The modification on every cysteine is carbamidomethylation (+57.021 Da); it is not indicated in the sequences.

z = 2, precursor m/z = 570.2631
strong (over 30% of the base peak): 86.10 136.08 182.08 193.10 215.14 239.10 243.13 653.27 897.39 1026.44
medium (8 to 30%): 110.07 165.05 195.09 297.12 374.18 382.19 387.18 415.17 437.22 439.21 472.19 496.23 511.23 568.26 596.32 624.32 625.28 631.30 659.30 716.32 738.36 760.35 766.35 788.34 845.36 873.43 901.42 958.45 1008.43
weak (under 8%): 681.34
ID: IEMLHGGYGY - 0.99
Modified residues: none | Molecular formula: C52H74N12O15S | Theoretical neutral mass: 1138.5117 Da | Mass error: -0.1 ppm | Backbone bonds with an ion: 9 of 9 | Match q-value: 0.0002 | Precursor neutral mass: 1138.512 Da | Order taken from the database: none
Interpreted peaks: 86.10 -> imm(L/I); 110.07 -> imm(H); 136.08 -> imm(Y); 182.08 -> y(1); 195.09 -> int. HG; 215.14 -> a(2); 239.10 -> y(2); 243.13 -> b(2); 374.18 -> b(3); 382.19 -> int. MLH; 415.17 -> int. HGGY; 439.21 -> int. MLHG; 511.23 -> int. EMLH; 596.32 -> a(5); 624.32 -> b(5); 653.27 -> y(6); 681.34 -> b(6); 738.36 -> b(7); 766.35 -> y(7); 873.43 -> a(8); 897.39 -> y(8); 901.42 -> b(8); 958.45 -> b(9); 1008.43 -> y(9)-H2O; 1026.44 -> y(9)

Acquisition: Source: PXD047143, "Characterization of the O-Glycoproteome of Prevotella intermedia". Origin (species): Prevotella intermedia ATCC 25611 = DSM 20706. The sample: strain: ATCC 25611. Digestion of the proteins employed trypsin. The spectra come from Orbitrap Fusion Lumos, and fragmentation was by HCD.